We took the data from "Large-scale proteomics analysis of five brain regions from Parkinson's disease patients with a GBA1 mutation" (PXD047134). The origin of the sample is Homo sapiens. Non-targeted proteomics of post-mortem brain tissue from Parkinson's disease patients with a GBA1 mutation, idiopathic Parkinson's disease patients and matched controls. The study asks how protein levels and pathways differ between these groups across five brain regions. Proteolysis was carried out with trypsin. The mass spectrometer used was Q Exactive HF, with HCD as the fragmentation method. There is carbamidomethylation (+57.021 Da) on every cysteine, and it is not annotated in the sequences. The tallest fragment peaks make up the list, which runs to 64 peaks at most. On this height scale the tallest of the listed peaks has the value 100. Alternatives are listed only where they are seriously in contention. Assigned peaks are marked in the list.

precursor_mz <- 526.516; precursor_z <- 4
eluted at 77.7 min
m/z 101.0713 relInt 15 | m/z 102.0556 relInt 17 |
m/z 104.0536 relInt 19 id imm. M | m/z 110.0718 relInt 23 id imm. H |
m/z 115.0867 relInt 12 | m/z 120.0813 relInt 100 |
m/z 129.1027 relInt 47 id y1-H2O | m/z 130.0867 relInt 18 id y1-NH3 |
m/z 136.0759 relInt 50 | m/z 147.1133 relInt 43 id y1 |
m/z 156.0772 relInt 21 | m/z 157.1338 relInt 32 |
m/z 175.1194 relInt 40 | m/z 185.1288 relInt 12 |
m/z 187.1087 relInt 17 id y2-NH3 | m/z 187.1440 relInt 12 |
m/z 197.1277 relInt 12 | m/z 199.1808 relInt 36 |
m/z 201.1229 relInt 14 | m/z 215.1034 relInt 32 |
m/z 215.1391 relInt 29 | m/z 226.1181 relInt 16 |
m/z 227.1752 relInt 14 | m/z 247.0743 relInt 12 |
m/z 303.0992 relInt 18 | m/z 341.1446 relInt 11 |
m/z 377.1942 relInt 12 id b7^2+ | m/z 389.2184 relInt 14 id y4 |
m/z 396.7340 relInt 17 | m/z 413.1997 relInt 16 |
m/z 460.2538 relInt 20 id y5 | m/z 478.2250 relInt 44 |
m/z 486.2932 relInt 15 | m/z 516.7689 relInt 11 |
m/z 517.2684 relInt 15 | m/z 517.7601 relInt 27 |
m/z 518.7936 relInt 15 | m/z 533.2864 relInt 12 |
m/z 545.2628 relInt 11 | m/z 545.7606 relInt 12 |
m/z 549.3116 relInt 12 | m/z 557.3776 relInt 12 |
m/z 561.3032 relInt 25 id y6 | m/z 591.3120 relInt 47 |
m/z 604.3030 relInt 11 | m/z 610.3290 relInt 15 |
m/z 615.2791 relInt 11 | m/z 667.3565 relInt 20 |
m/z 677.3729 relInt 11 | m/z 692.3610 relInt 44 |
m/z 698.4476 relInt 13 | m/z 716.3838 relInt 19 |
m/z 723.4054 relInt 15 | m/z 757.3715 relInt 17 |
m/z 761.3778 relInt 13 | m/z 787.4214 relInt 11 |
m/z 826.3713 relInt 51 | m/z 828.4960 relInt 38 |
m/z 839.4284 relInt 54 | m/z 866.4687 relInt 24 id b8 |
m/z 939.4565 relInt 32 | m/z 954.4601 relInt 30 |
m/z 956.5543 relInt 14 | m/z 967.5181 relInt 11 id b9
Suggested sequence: KLHTTGDLTMDTDLTAANGK, probability 0.90
Elemental formula: C87H147N25O33S
Monoisotopic mass: 2102.0314 Da
Species: Homo sapiens
Precursor neutral mass: 2102.035 Da
Termini: one end was not made by the enzyme